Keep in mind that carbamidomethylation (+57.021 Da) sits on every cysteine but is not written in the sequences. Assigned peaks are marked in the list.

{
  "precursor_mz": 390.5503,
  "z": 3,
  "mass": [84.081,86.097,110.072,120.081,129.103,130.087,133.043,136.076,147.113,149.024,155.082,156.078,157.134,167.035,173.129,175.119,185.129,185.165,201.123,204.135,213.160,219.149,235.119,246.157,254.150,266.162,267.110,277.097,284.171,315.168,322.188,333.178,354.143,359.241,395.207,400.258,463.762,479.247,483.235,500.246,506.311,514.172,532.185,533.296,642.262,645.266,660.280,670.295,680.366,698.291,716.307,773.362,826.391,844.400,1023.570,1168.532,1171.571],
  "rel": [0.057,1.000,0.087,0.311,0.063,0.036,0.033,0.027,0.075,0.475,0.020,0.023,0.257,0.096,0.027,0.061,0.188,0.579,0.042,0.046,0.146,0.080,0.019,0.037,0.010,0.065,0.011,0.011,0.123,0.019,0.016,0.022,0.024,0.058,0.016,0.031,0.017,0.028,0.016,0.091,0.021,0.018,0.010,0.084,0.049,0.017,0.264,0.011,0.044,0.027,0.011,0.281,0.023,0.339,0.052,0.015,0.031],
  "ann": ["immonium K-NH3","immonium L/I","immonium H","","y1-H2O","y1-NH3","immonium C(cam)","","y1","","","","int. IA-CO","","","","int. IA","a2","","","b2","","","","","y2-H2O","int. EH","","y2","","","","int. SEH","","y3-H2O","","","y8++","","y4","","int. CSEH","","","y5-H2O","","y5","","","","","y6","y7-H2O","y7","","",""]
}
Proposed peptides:
#1 LVIALCSEHK (0.99)
Modified residues: only the fixed ones
Precursor error: +1.4 ppm
Bonds covered: 7 of 9
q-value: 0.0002
Source protein: 40S ribosomal protein S12 (SMACR_02194, A0A8S8ZUY9)
Location: 80-89
Measured neutral mass: 1168.629 Da
Order not fixed by the main ion series: L1-V2, S7-E8

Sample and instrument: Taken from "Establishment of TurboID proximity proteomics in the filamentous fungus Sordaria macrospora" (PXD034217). The sample analysed here came from Sordaria macrospora. Experimental condition: material: mycelium; medium: Sordaria Westergaard's medium with 50 nM biotin and 40 mg/L arginine; time: 4 days growth; treatment: biotin boost 10 µM, 30 min; extract: biotin affinity purification (Strep-Tactin). Enzymatic digestion was performed using trypsin. MS instrument: Q Exactive HF. Note that fragments of known charge are reported as if singly charged.